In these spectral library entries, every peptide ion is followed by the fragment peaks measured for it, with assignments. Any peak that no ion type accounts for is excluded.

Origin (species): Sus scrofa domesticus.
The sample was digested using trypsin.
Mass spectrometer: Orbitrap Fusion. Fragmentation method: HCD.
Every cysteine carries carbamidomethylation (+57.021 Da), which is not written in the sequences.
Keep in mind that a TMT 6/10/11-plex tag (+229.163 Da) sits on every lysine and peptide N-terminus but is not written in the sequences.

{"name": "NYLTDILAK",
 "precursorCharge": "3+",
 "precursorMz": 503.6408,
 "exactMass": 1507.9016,
 "data": [
  {"mz": 136.076, "intensity": 7.3, "assignment": "immonium Y"},
  {"mz": 217.082, "intensity": 5.1, "assignment": "internal-TD"},
  {"mz": 230.170, "intensity": 27.6, "assignment": "whole tag"},
  {"mz": 316.218, "intensity": 3.2, "assignment": "a1"},
  {"mz": 344.213, "intensity": 24.5, "assignment": "b1"},
  {"mz": 376.275, "intensity": 49.9, "assignment": "y1"},
  {"mz": 447.312, "intensity": 93.7, "assignment": "y2"},
  {"mz": 479.281, "intensity": 12.8, "assignment": "a2"},
  {"mz": 507.276, "intensity": 56.2, "assignment": "b2"},
  {"mz": 560.396, "intensity": 37.9, "assignment": "y3"},
  {"mz": 592.365, "intensity": 3.9, "assignment": "a3"},
  {"mz": 620.360, "intensity": 22.4, "assignment": "b3"},
  {"mz": 673.479, "intensity": 2.8, "assignment": "y4"},
  {"mz": 703.397, "intensity": 5.4, "assignment": "b4-H2O"},
  {"mz": 721.407, "intensity": 8.4, "assignment": "b4"},
  {"mz": 818.423, "intensity": 4.9, "assignment": "b5-H2O"},
  {"mz": 819.415, "intensity": 4.0, "assignment": "b5-NH3"},
  {"mz": 836.433, "intensity": 100.0, "assignment": "b5"},
  {"mz": 921.522, "intensity": 2.3, "assignment": "a6"},
  {"mz": 949.517, "intensity": 6.9, "assignment": "b6"}
]}
Assignment confidence: secure, 99%

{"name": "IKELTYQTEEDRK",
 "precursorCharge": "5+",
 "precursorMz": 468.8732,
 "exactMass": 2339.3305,
 "data": [
  {"mz": 102.055, "intensity": 6.2, "assignment": "immonium E"},
  {"mz": 136.076, "intensity": 85.8, "assignment": "immonium Y"},
  {"mz": 230.170, "intensity": 71.2, "assignment": "whole tag"},
  {"mz": 266.692, "intensity": 19.3, "assignment": "y2^2"},
  {"mz": 315.259, "intensity": 6.0, "assignment": "a1"},
  {"mz": 324.206, "intensity": 11.1, "assignment": "y3^2"},
  {"mz": 343.254, "intensity": 10.1, "assignment": "b1"},
  {"mz": 350.760, "intensity": 21.1, "assignment": "b2^2"},
  {"mz": 376.276, "intensity": 29.0, "assignment": "y1"},
  {"mz": 388.727, "intensity": 9.3, "assignment": "y4^2"},
  {"mz": 415.281, "intensity": 100.0, "assignment": "b3^2"},
  {"mz": 453.249, "intensity": 7.4, "assignment": "y5^2"},
  {"mz": 471.823, "intensity": 34.3, "assignment": "b4^2"},
  {"mz": 487.307, "intensity": 5.3, "assignment": "internal-KE"},
  {"mz": 503.772, "intensity": 25.0, "assignment": "y6^2"},
  {"mz": 513.341, "intensity": 23.0, "assignment": "b5-H2O^2"},
  {"mz": 515.350, "intensity": 5.6, "assignment": "y2-NH3"},
  {"mz": 522.347, "intensity": 26.1, "assignment": "b5^2"},
  {"mz": 558.795, "intensity": 6.4, "assignment": "y7-H2O^2"},
  {"mz": 559.289, "intensity": 15.6, "assignment": "y7-NH3^2"},
  {"mz": 567.801, "intensity": 11.2, "assignment": "y7^2"},
  {"mz": 649.335, "intensity": 5.8, "assignment": "y8^2"}
]}
Assignment confidence: secure, 99%